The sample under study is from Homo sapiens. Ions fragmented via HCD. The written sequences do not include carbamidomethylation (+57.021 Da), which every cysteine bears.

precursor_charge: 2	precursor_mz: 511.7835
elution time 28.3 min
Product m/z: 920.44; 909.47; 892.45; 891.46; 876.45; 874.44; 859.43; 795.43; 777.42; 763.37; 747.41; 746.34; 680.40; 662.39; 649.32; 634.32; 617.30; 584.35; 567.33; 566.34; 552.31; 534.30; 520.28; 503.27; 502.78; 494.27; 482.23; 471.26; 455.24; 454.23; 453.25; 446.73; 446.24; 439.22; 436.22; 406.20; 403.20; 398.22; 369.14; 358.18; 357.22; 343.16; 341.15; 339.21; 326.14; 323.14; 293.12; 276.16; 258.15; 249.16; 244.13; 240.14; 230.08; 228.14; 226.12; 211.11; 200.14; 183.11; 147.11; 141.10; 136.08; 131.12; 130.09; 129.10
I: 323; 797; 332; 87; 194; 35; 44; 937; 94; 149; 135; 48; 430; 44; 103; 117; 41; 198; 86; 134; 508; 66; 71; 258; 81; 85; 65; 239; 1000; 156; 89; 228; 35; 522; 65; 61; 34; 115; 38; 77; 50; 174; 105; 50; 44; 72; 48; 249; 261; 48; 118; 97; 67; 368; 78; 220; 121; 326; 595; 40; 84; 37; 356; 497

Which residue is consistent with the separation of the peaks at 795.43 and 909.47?
Gap 114.04: asparagine (N), residue mass 114.04.

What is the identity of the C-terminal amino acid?
K (lysine).

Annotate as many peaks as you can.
{"y1-H2O+": 129.10, "y1-NH3+": 130.09, "immonium Y": 136.08, "y1+": 147.11, "a2+": 200.14, "b2-NH3+": 211.11, "b2+": 228.14, "internal-ND": 230.08, "internal-DK": 244.13, "y2-H2O+": 258.15, "y2+": 276.16, "internal-YE": 293.12, "b3-NH3+": 326.14, "b3+": 343.16, "internal-DKL": 357.22, "internal-NDK": 358.18, "y6++": 398.22, "internal-LYE": 406.20, "y3+": 439.22, "y7-H2O++": 446.24, "y7-NH3++": 446.73, "b4-H2O+": 453.25, "b4-NH3+": 454.23, "y7++": 455.24, "b4+": 471.26, "precursor-H2O++": 502.78, "precursor-NH3++": 503.27, "internal-DKLY": 520.28, "y4-H2O+": 534.30, "y4+": 552.31, "b5-H2O+": 566.34, "b5+": 584.35, "y5-H2O+": 662.39, "y5+": 680.40, "b6+": 747.41, "y6-H2O+": 777.42, "y6+": 795.43, "b7-NH3+": 859.43, "b7+": 876.45, "y7-H2O+": 891.46, "y7-NH3+": 892.45, "y7+": 909.47}

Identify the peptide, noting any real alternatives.
LNDKLYEK
Certainty: firm, 99%

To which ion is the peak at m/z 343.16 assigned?
Peak at m/z 343.16, assigned b3+: the first 3 residues (LND), charge 1+.

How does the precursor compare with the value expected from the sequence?
Calculated m/z: 511.7795; error: +7.9 ppm.

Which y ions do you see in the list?
y1, y2, y3, y4, y5, y6 and y7.

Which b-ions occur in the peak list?
b2, b3, b4, b5, b6 and b7.